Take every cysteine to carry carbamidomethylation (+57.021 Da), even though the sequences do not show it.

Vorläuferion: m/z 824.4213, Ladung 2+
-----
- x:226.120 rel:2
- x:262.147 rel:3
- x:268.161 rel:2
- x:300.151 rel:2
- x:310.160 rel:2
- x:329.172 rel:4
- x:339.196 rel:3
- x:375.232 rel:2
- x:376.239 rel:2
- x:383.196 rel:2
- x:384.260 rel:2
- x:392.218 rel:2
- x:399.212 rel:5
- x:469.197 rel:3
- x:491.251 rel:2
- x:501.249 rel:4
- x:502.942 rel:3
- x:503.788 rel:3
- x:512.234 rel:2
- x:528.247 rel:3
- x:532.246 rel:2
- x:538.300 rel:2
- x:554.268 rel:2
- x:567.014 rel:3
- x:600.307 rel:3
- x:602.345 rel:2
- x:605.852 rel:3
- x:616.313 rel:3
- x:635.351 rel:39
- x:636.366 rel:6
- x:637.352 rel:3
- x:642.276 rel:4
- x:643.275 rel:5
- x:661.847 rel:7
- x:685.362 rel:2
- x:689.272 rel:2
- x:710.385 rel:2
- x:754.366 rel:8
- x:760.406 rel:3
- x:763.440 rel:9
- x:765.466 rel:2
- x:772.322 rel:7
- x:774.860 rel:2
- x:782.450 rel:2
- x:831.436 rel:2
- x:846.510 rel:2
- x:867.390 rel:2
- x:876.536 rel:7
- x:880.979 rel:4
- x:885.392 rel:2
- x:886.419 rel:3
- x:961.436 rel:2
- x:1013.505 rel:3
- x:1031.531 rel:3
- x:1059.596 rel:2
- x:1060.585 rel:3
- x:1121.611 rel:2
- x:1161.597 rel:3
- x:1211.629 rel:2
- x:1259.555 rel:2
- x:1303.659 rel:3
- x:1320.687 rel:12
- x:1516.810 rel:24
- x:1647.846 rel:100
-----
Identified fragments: 262.147 (y2), 375.232 (y3), 538.300 (y4), 635.351 (y5), 763.440 (y6), 876.536 (y7), 1320.687 (y11), 710.385 (y12++), 1516.810 (y13), 399.212 (b4), 528.247 (b5), 643.275 (b6), 772.322 (b7), 885.392 (b8), 1013.505 (b9), 616.313 (y10-H2O++), 1303.659 (y11-NH3), 310.160 (b3-H2O), 867.390 (b8-H2O), 1647.846 (p), 512.234 (int(PVAED))
Top hit: MPVAEDEIKPYISR
Estimated confidence: high
Lower-ranked matches: none found
Mods: none
Monoisotopic mass: 1646.8338 Da
Mass error: -3.5 ppm
Cleavages seen: 12 of 13
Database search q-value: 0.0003
From protein: Collagen alpha-2(IV) chain (COL4A2, P08572)
Residues: 1576-1589
Specificity: one end was not made by the enzyme

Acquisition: Taxonomy: Homo sapiens. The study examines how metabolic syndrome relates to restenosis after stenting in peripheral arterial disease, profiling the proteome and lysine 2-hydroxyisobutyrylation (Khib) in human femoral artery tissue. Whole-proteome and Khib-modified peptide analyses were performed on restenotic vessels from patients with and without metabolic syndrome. Proteins were subjected to digestion with trypsin. The instrument used was timsTOF Pro. Fragment peaks have been charge-reduced to 1+ wherever their charge could be determined.